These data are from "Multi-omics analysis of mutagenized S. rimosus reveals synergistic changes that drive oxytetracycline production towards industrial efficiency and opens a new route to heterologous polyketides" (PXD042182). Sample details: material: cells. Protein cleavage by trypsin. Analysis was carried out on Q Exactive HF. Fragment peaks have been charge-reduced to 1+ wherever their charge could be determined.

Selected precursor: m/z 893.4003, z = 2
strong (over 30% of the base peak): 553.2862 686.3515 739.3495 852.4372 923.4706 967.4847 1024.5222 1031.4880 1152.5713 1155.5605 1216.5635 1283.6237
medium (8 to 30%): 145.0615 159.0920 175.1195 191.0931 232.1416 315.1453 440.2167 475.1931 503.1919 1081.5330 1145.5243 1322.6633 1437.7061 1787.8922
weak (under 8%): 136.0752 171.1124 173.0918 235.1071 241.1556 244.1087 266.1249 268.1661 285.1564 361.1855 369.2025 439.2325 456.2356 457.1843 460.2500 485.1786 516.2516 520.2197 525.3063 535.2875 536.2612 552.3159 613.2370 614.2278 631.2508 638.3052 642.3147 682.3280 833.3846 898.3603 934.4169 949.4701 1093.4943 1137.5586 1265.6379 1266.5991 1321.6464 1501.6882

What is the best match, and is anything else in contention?
* SGN[Deamidated]GWQMTAIGEPSHGR [95%]

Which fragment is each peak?
739.3495: y7
553.2862: y5
1024.5222: y10
1155.5605: y11
923.4706: y9
852.4372: y8
1283.6237: y12
175.1195: y1
159.0920: immonium W
475.1931: a5
503.1919: b5
232.1416: y2
145.0615: b2
315.1453: internal WQ
456.2356: y4
613.2370: b6-18
1266.5991: y12-17
682.3280: y6
173.0918: internal TA
244.1087: internal GW
171.1124: internal IG
614.2278: b6-17
642.3147: y12^2+
631.2508: b6
536.2612: y5-17
485.1786: b5-18
369.2025: y3
1137.5586: y11-18

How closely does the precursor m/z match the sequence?
The calculated m/z is 893.4023, so the error is -2.2 ppm.